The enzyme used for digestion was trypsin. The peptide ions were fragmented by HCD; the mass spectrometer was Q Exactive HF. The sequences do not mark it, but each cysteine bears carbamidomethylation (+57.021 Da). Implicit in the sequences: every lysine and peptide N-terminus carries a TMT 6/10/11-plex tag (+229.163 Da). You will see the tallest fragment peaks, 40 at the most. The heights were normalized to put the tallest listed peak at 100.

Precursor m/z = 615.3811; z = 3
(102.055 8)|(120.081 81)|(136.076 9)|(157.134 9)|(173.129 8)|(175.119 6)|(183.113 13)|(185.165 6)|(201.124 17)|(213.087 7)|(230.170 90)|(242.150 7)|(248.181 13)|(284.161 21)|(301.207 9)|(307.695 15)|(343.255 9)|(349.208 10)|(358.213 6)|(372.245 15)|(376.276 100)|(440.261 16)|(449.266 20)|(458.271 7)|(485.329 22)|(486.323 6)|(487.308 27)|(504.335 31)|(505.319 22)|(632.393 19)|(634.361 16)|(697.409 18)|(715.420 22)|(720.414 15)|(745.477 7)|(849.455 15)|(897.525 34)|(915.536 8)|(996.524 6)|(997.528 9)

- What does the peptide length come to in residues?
  13 amino acid residues.

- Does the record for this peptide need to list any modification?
  No, nothing to report.

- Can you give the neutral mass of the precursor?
  1843.121 Da, the result of (m/z minus 1.00728) times 3.

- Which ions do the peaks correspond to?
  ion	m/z
y1	376.276
y2	504.335
y3	632.393
y4	745.477
b1	301.207
b2	372.245
b3	485.329
b5	715.420
b7	915.536
y2-H2O	486.323
y2-NH3	487.308
b5-H2O	697.409
b7-H2O	897.525
int. LS-CO	173.129
int. LS-H2O	183.113
int. LS	201.124
int. LQ	242.150
imm(E)	102.055
cleaved tag	230.170

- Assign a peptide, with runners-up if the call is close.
  - AALETLSLALQQK: very strong, 99%